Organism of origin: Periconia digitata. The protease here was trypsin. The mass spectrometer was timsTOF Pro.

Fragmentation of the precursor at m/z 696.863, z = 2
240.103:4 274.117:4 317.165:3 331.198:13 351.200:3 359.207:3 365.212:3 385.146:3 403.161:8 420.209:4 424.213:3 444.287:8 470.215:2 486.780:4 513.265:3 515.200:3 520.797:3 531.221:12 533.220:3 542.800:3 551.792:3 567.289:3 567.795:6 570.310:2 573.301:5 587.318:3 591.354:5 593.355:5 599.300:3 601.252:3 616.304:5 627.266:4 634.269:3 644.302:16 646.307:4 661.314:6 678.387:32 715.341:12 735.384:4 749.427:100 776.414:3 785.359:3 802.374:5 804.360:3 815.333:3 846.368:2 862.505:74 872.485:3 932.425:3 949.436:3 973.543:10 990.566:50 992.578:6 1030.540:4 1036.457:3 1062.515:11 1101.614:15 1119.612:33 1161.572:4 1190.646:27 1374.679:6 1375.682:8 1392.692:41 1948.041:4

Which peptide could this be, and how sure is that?
AMAEQIASFIVGR
P(correct): 99%

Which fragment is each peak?
y7 at 749.427; y8 at 862.505; y9 at 990.566; y10 at 1119.612; y6 at 678.387; y11 at 1190.646; b6 at 644.302; y10-H2O at 1101.614; b7 at 715.341; b5 at 531.221; b10 at 1062.515; y9-NH3 at 973.543; y4 at 444.287; b4 at 403.161; a6 at 616.304; b8 at 802.374; y5 at 591.354; b6-NH3 at 627.266; b3 at 274.117; b11 at 1161.572; y9-H2O++ at 486.780; b8-NH3 at 785.359; b9-NH3 at 932.425; b4-H2O at 385.146; y10-NH3++ at 551.792; b9 at 949.436; y11-NH3++ at 587.318

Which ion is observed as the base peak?
Ion y7 is the peak at m/z 749.427: the last 7 residues (ASFIVGR), charge 1+.

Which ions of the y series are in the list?
y4, y5, y6, y7, y8, y9, y10 and y11.

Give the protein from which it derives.
Glucose-methanol-choline oxidoreductase N-terminal domain-containing protein (PDIGIT_LOCUS3265, A0A9W4U8Q6), residues 510 to 522.

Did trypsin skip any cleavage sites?
Zero.